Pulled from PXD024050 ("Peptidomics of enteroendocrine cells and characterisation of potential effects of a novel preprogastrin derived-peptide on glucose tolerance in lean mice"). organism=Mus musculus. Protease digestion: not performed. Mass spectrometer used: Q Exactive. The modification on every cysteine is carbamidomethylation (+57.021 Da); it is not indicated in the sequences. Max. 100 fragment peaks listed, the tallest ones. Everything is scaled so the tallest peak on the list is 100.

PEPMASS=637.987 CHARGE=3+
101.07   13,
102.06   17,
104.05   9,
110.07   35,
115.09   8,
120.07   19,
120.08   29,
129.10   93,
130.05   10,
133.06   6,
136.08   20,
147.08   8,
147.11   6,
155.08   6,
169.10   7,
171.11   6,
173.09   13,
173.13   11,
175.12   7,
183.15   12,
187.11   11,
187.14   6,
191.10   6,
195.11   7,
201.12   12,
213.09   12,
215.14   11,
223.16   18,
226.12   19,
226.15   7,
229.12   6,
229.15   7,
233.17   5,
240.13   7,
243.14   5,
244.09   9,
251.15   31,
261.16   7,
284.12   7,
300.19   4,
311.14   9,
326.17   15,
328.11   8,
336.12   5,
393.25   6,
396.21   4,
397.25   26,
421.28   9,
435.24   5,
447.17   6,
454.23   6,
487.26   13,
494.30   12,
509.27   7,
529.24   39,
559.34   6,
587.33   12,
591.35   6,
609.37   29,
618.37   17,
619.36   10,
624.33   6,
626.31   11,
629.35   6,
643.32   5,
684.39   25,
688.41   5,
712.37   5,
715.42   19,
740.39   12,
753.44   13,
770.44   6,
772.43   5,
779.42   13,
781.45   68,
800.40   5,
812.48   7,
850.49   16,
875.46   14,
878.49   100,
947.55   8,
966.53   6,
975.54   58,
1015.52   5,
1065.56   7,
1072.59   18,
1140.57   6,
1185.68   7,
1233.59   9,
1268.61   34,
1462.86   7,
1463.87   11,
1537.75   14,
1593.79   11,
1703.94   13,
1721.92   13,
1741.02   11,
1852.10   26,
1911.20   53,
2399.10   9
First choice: HLYDPKLGTDQPLDQAT
ID confidence: very high
Modified residues: none
Chemical formula: C84H130N22O29
Share of listed intensity explained: 18%
Taxon: Mus musculus
Measured neutral mass: 1910.939 Da
Residues the ladder does not order: H1-L2, Y3-D4, P5-D10, P12-D14
Fragment matches: y1 = 120.07, y2 = 191.10, b2 = 251.15, b4 = 529.24, b10 = 1140.57, b11 = 1268.61, b14 = 1593.79, y1-H2O = 102.06, y2-H2O = 173.09, b3-H2O = 396.21, a2 = 223.16, imm Q = 101.07, imm H = 110.07, imm Y = 136.08